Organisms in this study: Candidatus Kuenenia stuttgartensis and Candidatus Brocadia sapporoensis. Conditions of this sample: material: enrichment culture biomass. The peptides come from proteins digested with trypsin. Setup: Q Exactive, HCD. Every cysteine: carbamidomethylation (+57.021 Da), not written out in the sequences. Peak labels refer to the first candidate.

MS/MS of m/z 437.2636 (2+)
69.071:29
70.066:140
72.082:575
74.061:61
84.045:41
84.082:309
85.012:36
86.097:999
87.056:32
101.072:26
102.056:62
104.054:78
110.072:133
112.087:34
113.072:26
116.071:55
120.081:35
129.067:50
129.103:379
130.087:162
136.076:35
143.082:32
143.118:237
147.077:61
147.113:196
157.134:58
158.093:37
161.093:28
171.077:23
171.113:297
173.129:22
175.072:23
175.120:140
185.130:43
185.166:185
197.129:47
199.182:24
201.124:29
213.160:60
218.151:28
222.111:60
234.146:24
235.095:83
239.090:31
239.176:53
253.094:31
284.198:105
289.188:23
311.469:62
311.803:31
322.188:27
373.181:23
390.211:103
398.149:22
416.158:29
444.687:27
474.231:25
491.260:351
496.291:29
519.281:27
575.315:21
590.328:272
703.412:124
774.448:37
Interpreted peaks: y1+ 175.120, y4+ 390.211, y5+ 491.260, y6+ 590.328, y7+ 703.412, y8+ 774.448, b2+ 171.113, b3+ 284.198, y1-NH3+ 158.093, y4-NH3+ 373.181, y5-NH3+ 474.231, a2+ 143.118, AI-CO internal 157.134, VT-CO internal 173.129, AI internal 185.130, IV-CO internal 185.166, VT internal 201.124, IV internal 213.160, imm(V) 72.082, imm(T) 74.061, imm(L/I) 86.097, imm(R-NH3) 112.087
Matches: {"VAIVTGGTR": "99%"}
Modifications: none | Monoisotopic mass: 872.5080 Da | Error: +5.4 ppm | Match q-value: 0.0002 | Source protein: 3-oxoacyl-[acyl-carrier-protein] reductase (fabG, Q1Q325) | Residues: 7-15 | Protein's organism: Kuenenia stuttgartiensis | Observed mass: 872.513 Da